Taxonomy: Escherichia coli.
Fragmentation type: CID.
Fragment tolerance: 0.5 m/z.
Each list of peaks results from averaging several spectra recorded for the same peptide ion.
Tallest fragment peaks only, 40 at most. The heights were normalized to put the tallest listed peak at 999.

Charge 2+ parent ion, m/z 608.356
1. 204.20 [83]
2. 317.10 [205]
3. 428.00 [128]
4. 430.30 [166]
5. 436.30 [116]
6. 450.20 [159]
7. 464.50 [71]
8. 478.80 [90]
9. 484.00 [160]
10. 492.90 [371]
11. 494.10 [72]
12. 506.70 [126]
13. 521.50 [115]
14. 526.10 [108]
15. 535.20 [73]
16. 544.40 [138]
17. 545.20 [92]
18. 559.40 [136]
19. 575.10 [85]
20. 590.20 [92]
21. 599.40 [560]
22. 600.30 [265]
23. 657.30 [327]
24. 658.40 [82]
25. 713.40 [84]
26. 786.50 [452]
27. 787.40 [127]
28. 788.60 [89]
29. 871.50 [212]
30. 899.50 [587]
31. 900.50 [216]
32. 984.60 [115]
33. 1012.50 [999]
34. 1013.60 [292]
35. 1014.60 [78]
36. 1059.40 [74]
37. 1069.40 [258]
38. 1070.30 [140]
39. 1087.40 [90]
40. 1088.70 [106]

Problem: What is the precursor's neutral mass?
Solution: Taking the proton mass 1.00728 off the m/z and then multiplying by 2 gives 1214.697 Da.

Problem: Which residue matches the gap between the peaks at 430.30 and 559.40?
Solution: The gap is 129.10, which matches glutamate (E), residue mass 129.04.

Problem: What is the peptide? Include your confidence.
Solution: RGKSVEEILGK, secure

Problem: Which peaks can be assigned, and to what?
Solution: y(2) at 204.20, y(3) at 317.10, y(4) at 430.30, b(8)++ at 450.20, y(9)-H2O++ at 492.90, b(9)++ at 506.70, b(10)++ at 535.20, y(5) at 559.40, parent-H2O++ at 599.40, b(6) at 657.30, b(6) 13C at 658.40, b(7) at 786.50, b(8) at 899.50, b(8) 13C at 900.50, y(9)-H2O or a(9) at 984.60, b(9) at 1012.50, b(9) 13C at 1013.60, y(10) at 1059.40, b(10) at 1069.40, b(10) 13C at 1070.30

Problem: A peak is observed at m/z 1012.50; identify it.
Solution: That peak, m/z 1012.50, is b(9): the first 9 residues (RGKSVEEIL), charge 1+.